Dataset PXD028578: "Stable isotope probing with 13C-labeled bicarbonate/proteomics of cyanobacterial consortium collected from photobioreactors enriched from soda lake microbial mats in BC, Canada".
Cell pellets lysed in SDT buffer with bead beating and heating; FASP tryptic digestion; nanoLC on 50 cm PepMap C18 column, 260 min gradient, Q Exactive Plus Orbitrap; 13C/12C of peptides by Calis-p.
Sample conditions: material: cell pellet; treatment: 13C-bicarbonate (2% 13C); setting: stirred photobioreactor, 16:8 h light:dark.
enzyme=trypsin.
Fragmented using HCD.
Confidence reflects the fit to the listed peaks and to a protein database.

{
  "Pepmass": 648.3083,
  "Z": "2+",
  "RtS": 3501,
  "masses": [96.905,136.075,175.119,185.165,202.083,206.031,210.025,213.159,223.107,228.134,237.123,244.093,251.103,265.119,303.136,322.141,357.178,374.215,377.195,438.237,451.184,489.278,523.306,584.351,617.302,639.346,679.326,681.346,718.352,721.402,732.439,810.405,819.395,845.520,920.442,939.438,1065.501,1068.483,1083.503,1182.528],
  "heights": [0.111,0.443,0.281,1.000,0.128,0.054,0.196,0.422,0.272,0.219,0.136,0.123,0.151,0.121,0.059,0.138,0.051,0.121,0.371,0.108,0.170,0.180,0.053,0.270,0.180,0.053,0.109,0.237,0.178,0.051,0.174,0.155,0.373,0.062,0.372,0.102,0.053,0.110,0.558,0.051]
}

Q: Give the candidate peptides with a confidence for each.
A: INEEEATAYQK
Confidence: 99%
Next best: none in contention

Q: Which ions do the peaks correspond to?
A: imm(Y) at 136.08, b2 at 228.13, b3 at 357.18, y3 at 438.24, y6 at 681.35, y7 at 810.41, y8 at 939.44, y9 at 1068.48, y10 at 1182.53

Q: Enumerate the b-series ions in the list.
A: b2 and b3.

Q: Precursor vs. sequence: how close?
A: Computed m/z 648.3093, giving -1.6 ppm error.

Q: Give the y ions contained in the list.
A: y3, y6, y7, y8, y9 and y10.

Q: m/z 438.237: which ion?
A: The peak at m/z 438.237 belongs to y3, i.e. the last 3 residues (YQK), charge 1+.